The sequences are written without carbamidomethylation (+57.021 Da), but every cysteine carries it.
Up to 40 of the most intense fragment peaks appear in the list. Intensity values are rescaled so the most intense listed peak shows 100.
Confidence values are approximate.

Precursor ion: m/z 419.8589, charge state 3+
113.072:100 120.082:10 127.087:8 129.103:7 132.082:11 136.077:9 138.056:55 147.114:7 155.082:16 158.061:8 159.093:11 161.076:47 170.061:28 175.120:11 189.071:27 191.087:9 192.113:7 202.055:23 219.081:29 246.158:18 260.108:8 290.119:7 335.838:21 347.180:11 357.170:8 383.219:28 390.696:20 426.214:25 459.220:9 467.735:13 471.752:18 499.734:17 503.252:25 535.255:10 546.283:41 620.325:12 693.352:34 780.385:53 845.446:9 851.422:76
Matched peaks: 175.12: y1 | 246.16: y2 | 383.22: y3 | 192.11: y3^2 | 546.28: y4 | 693.35: y5 | 347.18: y5^2 | 780.39: y6 | 390.70: y6^2 | 851.42: y7 | 426.21: y7^2 | 499.73: y8^2 | 535.26: y9^2 | 357.17: y9^3 | 189.07: b2 | 260.11: b3 | 467.74: y8-CH4SO^2 | 503.25: y9-CH4SO^2 | 161.08: a2 | 191.09: AM[Oxidation]-CO internal | 219.08: AM[Oxidation] internal | 290.12: AM[Oxidation]A internal | 120.08: imm. F | 136.08: imm. Y
Interpretation: GMAM[Oxidation]ASFYHAR
Reliability: 0.99
Alternatives: none in contention
Calculated monoisotopic mass: 1256.5430 Da
Precursor mass error: +9.4 ppm
Protein match: LRP2-binding protein (LRP2BP, Q9P2M1)
Taxon: Homo sapiens
Measured neutral mass: 1256.555 Da
Stretches of unproven order: G1-M2

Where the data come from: Sampled organism(s): Homo sapiens. Enzymatic digestion was performed using trypsin. Fragmentation was done with HCD.